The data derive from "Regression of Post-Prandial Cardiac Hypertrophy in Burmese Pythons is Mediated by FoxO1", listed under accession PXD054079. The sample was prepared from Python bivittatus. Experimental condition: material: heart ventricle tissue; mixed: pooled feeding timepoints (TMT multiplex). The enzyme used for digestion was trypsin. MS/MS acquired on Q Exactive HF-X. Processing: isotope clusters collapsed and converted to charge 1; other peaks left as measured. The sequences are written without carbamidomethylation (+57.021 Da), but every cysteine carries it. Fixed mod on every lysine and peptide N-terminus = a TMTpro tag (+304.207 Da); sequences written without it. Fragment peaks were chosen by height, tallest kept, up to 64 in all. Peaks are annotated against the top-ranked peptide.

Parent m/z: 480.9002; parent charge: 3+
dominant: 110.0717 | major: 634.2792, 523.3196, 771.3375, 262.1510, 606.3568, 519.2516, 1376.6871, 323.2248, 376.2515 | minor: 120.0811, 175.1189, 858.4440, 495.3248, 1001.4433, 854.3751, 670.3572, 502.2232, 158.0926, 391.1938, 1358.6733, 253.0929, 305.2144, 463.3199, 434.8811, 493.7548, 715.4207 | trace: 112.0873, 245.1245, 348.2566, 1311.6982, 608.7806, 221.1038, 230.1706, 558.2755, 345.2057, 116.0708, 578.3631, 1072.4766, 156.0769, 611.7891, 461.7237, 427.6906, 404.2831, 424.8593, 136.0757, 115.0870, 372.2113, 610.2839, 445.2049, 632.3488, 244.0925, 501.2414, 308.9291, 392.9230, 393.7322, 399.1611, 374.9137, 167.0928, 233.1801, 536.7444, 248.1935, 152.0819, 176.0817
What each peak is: 175.1189 -> y_1, 262.1510 -> y_2, 391.1938 -> y_3, 519.2516 -> y_4, 634.2792 -> y_5, 771.3375 -> y_6, 376.2515 -> b_1, 523.3196 -> b_2, 670.3572 -> b_3, 461.7237 -> b_5^2+, 158.0926 -> y_1-NH3, 245.1245 -> y_2-NH3, 501.2414 -> y_4-H2O, 502.2232 -> y_4-NH3, 854.3751 -> y_7-CH4SO, 1001.4433 -> y_8-CH4SO, 606.3568 -> b_3-CH4SO, 858.4440 -> b_5-CH4SO, 348.2566 -> a_1, 495.3248 -> a_2, 244.0925 -> int DQ, 253.0929 -> int HD, 110.0717 -> imm. H, 112.0873 -> imm. R-NH3, 120.0811 -> imm. F, 305.2144 -> whole tag
Peptide: AFM[+15.9949]HDQESR, almost certain
Mods: oxidation on M3 | Chemical formula: C54[13C]7H94N16[15N]2O20S | Intensity explained: 75% | Bond coverage: 8 of 8 | Source protein: Protein arginine methyltransferase NDUFAF7 (NDUFAF7, A0A9F2R5R7) | Protein positions: 296-304 | Precursor neutral mass: 1439.679 Da